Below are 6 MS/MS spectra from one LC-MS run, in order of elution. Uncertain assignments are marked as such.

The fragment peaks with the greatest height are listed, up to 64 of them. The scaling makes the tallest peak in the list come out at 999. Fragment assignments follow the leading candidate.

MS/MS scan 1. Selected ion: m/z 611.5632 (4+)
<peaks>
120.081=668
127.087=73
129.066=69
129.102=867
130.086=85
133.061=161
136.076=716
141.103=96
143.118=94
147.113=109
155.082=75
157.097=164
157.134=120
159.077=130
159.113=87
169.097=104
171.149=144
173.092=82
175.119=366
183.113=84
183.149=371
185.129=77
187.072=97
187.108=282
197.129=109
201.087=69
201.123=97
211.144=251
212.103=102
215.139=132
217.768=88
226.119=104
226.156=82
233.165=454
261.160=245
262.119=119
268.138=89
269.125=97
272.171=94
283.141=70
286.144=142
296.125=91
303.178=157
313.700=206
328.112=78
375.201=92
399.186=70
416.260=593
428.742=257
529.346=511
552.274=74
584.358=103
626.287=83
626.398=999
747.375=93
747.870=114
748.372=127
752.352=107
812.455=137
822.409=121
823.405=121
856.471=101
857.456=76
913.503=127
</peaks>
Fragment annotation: y1 +R at 175.12, y2 +Q at 303.18, y3 +I at 416.26, y4 +L at 529.35, y5 +P at 626.40, y5++ at 313.70, y7 +GE at 812.46, y8 +T at 913.50, b2 +IF at 261.16, b3 +N at 375.20, b5-NH3 at 552.27, a2 at 233.17, immonium F at 120.08
Top candidate: IFNPPKNDM(+15.99)KDDVTGEPLIQR (high, 90%)
Precursor error: +1.0 ppm
Precursor neutral mass: 2442.224 Da

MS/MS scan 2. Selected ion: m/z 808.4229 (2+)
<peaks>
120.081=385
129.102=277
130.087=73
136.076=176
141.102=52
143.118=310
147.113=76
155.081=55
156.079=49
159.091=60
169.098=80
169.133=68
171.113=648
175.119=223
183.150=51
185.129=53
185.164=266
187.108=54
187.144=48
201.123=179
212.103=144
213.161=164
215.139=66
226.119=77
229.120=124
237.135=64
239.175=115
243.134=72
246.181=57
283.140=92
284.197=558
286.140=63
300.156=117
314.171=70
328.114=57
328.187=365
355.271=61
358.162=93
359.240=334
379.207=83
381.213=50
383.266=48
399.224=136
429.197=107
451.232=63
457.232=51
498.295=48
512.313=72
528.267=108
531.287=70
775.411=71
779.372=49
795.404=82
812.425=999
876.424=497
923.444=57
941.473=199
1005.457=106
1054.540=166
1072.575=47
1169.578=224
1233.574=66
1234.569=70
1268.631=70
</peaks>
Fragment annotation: y1 +R at 175.12, y3 +AI at 359.24, y7 at 779.37, y8 +P at 876.42, y11 +DLE at 1233.57, b2 +AV at 171.11, b3 +L at 284.20, b4 +V at 383.27, b5 +D at 498.30, y8-CH4SO at 812.43, y9-CH4SO at 941.47, y11-CH4SO at 1169.58, a2 at 143.12, a4 at 355.27, internal DAI at 300.16, internal LVD at 328.19, internal DLE at 358.16, internal VDLE at 457.23, y11 isotope at 1234.57
Top candidate: AVLVDLEPGTM(+15.99)DAIR (very high, 99%)
Precursor error: +1.6 ppm
Precursor neutral mass: 1614.831 Da

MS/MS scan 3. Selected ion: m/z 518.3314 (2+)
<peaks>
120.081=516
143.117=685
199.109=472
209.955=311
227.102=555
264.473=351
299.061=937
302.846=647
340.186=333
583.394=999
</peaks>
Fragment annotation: y5 at 583.39, b3 +IPE at 340.19
Top candidate: IPEIPIVVR (high, 90%)
Precursor error: -0.5 ppm
Precursor neutral mass: 1034.648 Da

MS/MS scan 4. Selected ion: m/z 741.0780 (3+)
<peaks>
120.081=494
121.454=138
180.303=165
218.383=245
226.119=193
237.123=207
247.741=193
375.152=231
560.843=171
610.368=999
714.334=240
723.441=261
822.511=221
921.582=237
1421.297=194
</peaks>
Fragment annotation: y6 at 610.37, y7 +I at 723.44, y8 +V at 822.51, y9 +V at 921.58, b7 at 714.33
Top candidate: DDGLKNALTGTDVVVIPAGIPR (low, 60%)
Precursor neutral mass: 2220.212 Da

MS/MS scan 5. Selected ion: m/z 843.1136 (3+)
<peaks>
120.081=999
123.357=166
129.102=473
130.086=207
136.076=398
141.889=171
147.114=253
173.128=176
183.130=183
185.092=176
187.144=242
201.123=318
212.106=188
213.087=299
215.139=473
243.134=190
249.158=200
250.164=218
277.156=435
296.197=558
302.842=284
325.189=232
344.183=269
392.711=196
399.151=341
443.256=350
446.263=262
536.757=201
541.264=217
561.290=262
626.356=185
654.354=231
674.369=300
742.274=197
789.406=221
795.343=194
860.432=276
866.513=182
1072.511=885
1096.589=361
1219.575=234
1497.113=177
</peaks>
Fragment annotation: y1 +K at 147.11, y4 +DAI at 446.26, y5 +D at 561.29, y6 +L at 674.37, y7 +D at 789.41, y8 +A at 860.43, y10 +PD at 1072.51, y10++ at 536.76, y11 +F at 1219.58, b2 +VT at 201.12, b4 +LE at 443.26, b11 at 1096.59, y1-H2O at 129.10, y1-NH3 at 130.09, b3-H2O at 296.20, a2 at 173.13, internal SP at 185.09, internal TL-CO at 187.14, internal PD at 213.09, internal TL at 215.14, internal LE at 243.13, internal TLE at 344.18, internal PDAD at 399.15, immonium F at 120.08
Top candidate: VTLELGGKSPNIVFPDADLDDAIK (high, 90%)
Precursor error: -1.1 ppm
Precursor neutral mass: 2526.319 Da

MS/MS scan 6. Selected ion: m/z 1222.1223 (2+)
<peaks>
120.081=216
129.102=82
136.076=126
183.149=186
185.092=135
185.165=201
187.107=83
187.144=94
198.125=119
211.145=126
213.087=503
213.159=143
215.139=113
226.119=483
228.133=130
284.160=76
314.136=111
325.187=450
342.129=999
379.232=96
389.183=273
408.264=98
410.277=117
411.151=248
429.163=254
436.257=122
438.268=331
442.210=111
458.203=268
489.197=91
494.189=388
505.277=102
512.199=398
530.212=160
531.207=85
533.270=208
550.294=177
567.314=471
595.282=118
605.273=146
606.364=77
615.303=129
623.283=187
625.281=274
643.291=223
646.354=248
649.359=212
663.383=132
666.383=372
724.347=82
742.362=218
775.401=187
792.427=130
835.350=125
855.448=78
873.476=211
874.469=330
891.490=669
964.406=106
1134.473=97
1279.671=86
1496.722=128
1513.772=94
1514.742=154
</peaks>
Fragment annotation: b3 +GPA at 226.12, b5 +PL at 436.26, b6 +N at 550.29, b7 +L at 663.38, b8 +E at 792.43, b9 +V at 891.49, b12 +PQY at 1279.67, b14 +SF at 1513.77, b6-NH3 at 533.27, b7-NH3 at 646.35, b8-NH3 at 775.40, b9-H2O at 873.48, b9-NH3 at 874.47, a3 at 198.13, a5 at 408.26, internal PLN at 325.19, internal PDE at 342.13, internal PAPL at 379.23, internal PQY at 389.18, internal PDES at 429.16, internal PLNL at 438.27, internal FPDE at 489.20, internal PDEST at 530.21, internal PLNLE at 567.31, internal PAPLNL at 606.36, internal PQYSF at 623.28, internal PDESTL at 643.29, internal PLNLEV at 666.38, immonium F at 120.08, immonium Y at 136.08
Top candidate: GPAPLNLEVPQYSFPDESTLVIG (high, 90%)
Precursor error: -0.7 ppm
Precursor neutral mass: 2442.230 Da

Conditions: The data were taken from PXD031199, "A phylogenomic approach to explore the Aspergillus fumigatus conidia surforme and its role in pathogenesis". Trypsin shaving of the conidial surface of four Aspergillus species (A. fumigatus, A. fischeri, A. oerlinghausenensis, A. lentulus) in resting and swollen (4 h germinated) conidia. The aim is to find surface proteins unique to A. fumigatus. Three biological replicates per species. Sample conditions: material: conidial surface peptides (trypsin shaving); medium: potato dextrose agar. The digestion used trypsin. The peptides were measured on Q Exactive HF.